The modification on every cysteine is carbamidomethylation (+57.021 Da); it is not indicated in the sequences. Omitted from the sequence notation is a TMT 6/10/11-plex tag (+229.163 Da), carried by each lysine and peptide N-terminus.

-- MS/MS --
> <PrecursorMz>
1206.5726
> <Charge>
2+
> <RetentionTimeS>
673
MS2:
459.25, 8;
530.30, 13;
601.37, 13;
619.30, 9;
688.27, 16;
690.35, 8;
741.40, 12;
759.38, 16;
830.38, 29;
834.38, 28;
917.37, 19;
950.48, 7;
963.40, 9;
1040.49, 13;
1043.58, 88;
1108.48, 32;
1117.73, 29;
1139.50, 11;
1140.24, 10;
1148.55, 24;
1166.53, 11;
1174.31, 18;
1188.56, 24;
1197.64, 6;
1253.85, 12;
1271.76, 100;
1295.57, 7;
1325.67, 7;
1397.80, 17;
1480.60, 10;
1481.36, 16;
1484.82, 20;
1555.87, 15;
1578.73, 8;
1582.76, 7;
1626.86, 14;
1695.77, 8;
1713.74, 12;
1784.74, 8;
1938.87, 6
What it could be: {"SAAAASAASGS[Phospho]PGPGEGSAGGEK": 0.98}
Chemical formula: C90[13C]8H161N26[15N]2O40P
Calculated monoisotopic mass: 2411.1372 Da
Precursor error: -2.7 ppm
Cleavages seen: 14 of 22
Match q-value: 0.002
Species: Homo sapiens
Neutral mass: 2411.131 Da
Residues the ladder does not order: S1-A3, G10-S11, P14-G15, G17-S18, G20-K23
Matched peaks: 1271.76 (y12), 1043.58 (b11-H3PO4), 830.38 (b8), 1117.73 (y10), 834.38 (y7), 1484.82 (y15-H3PO4), 917.37 (b9), 1174.31 (y11), 1397.80 (y14-H3PO4), 688.27 (b6), 759.38 (b7), 1555.87 (y16-H3PO4), 1626.86 (y17-H3PO4), 601.37 (b5), 530.30 (b4), 741.40 (b7-H2O), 1713.74 (y18-H3PO4), 1480.60 (b16-H3PO4), 963.40 (y8), 619.30 (y4), 1578.73 (b16), 690.35 (y5), 1784.74 (y19-H3PO4), 459.25 (b3), 1695.77 (b19-H3PO4), 1295.57 (b13), 1582.76 (y15), 1938.87 (b22-H3PO4), 1197.64 (b13-H3PO4)

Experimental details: Species of origin: Homo sapiens. Conditions of this sample: strain: HEK293T; material: cells; extract: phosphopeptide enrichment (Fe-NTA); fraction: 4. Digest: trypsin. Acquired on Orbitrap Fusion Lumos with CID. Fragment tolerance: 0.5 m/z.